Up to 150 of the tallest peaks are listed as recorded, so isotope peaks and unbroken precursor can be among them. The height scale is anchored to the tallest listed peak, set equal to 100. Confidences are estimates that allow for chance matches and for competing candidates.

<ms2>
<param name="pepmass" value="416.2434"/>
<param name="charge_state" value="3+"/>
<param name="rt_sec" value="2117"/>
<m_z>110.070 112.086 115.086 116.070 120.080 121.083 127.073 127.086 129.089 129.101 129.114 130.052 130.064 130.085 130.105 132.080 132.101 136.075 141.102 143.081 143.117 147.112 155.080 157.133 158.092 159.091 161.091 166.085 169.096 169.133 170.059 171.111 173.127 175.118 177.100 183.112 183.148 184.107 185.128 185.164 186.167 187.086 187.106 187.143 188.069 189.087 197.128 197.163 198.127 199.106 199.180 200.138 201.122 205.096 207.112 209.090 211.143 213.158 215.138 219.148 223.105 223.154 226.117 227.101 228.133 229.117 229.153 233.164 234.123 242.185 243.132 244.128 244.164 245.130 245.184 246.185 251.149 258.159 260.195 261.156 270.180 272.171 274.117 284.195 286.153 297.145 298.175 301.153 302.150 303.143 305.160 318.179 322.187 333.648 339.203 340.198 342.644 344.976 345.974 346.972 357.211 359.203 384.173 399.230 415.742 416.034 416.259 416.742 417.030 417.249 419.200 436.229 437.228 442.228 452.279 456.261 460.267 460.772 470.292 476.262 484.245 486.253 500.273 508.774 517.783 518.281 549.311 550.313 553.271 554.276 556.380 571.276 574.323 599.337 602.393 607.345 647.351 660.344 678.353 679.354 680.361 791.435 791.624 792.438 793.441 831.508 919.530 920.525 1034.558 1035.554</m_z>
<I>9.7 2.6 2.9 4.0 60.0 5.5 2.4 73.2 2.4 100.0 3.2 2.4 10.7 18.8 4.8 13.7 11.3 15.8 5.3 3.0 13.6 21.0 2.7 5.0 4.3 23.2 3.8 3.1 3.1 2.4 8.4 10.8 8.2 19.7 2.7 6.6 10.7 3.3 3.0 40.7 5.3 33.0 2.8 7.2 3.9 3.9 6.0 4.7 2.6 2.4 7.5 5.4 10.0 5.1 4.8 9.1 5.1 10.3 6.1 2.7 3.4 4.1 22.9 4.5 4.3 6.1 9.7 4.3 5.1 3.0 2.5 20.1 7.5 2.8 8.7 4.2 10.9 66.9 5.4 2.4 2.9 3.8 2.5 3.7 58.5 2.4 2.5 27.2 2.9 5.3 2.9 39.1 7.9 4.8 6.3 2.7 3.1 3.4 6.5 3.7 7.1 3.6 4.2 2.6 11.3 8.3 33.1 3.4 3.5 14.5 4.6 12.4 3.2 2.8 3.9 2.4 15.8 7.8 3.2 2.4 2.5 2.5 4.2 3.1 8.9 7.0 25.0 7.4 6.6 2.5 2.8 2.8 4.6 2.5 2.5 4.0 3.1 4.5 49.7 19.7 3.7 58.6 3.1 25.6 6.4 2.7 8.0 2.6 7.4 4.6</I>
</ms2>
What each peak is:
  175.12 y1 +R
  322.19 y2 +F
  436.23 y3 +N
  549.31 y4 +L
  678.35 y5 +E
  791.44 y6 +L
  919.53 y7 +K
  460.27 y7++
  1034.56 y8 +D
  517.78 y8++
  574.32 y9++ +I
  213.16 b2 +VI
  158.09 y1-NH3
  305.16 y2-NH3
  419.20 y3-NH3
  660.34 y5-H2O
  508.77 y8-H2O++
  185.16 a2
  357.21 int. IDK
  470.29 int. IDKL
  486.25 int. DKLE
  112.09 immonium R-NH3
  120.08 immonium F
  129.11 immonium R
  121.08 immonium F M+1
  186.17 a2 M+1
  437.23 y3 M+1
  460.77 y7++ M+1
  518.28 y8++ M+1
  550.31 y4 M+1
  679.35 y5 M+1
  680.36 y5 M+2
  792.44 y6 M+1
  793.44 y6 M+2
  1035.55 y8 M+1
Candidates, best first:
#1 VIDKLELNFR, 99%
Calculated mass: 1245.7081 Da | Error: +0.2 ppm | Explained intensity: 31% | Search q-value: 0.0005 | Residues the ladder does not order: none

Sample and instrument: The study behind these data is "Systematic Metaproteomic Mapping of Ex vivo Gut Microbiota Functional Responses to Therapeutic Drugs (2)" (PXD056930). Conditions of this sample: organism: human gut metagenome; material: feces (ex vivo cultured gut microbiota). The enzyme used for digestion was trypsin. Run on Orbitrap Exploris 480, fragmented with HCD.